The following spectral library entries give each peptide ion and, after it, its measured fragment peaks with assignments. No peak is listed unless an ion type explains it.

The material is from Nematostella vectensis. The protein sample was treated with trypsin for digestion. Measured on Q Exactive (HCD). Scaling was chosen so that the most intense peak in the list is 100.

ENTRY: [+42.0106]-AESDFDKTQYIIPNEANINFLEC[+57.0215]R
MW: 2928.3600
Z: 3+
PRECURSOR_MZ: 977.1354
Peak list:
212.104=23[internal PN]  215.140=14[internal LE-CO]
228.135=9[internal NI]  243.135=12[internal LE]
244.095=5[internal NE]  263.104=10[internal DF]
335.151=21[y2+]  341.147=28[internal PNE]
412.184=15[internal PNEA]  464.196=12[y3+]
523.728=9[b9-H2O++]  526.229=10[internal PNEAN]
614.263=5[b10++]  639.315=10[internal PNEANI]
724.344=10[y5+]  738.855=37[y12++]
795.399=10[y13++]  838.389=38[y6+]
951.467=11[y7+]  1064.453=38[b9+]
1065.504=30[y8+]  1136.563=17[y9+]
1227.521=34[b10+]  1265.600=11[y10+]
1340.608=14[b11+]  1379.632=8[y11+]
1453.685=26[b12+]  1459.677=11[y12-NH3+]
1476.694=100[y12+]  1589.777=9[y13+]
Est. probability: 99%

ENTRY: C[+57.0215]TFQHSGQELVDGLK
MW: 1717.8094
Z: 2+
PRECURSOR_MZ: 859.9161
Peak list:
120.081=40[imm(F)]  129.103=75[y1-H2O+]
130.086=15[y1-NH3+]  133.043=11[a1+]
147.113=65[y1+]  234.090=17[a2+]
244.076=11[b2-H2O+]  260.198=9[y2+]
262.086=42[b2+]  317.219=100[y3+]
391.146=29[b3-H2O+]  432.244=52[y4+]
531.315=11[y5+]  537.214=26[b4+]
591.814=12[y11++]  647.335=31[y12-NH3++]
655.832=9[y12++]  674.267=13[b5+]
729.376=29[y13++]  761.308=29[b6+]
850.906=43[precursor-H2O++]  851.406=96[precursor-NH3++]
958.523=40[y9+]  1045.552=70[y10+]
1164.597=10[y11-H2O+]  1182.613=72[y11+]
1188.500=13[b10+]  1287.566=14[b11+]
1402.601=35[b12+]
Est. probability: 99%

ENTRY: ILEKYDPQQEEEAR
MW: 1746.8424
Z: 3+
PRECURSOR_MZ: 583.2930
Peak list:
136.076=20[imm(Y)]  175.119=20[y1+]
199.181=100[a2+]  226.120=20[internal PQ]
227.176=40[b2+]  229.134=4[y2-NH3+]
240.135=39[internal EK-H2O]  246.159=37[y2+]
258.146=12[internal EK]  354.176=4[internal PQQ]
372.171=5[y6-H2O++]  375.201=20[y3+]
403.199=4[internal EKY-H2O]  407.194=7[internal KYD]
421.208=5[internal EKY]  485.218=6[y8-NH3++]
493.733=16[y8++]  504.244=32[y4+]
534.296=5[internal LEKY]  536.238=18[internal EKYD]
615.280=6[y5-H2O+]  633.287=61[y5+]
696.824=4[y11++]  743.336=15[y6-H2O+]
744.323=27[y6-NH3+]  752.842=4[y12-NH3++]
761.347=74[y6+]  817.880=5[y13++]
872.378=18[y7-NH3+]  889.403=5[y7+]
969.424=5[y8-NH3+]  986.455=42[y8+]
1101.487=12[y9+]  1264.554=11[y10+]
Est. probability: 99%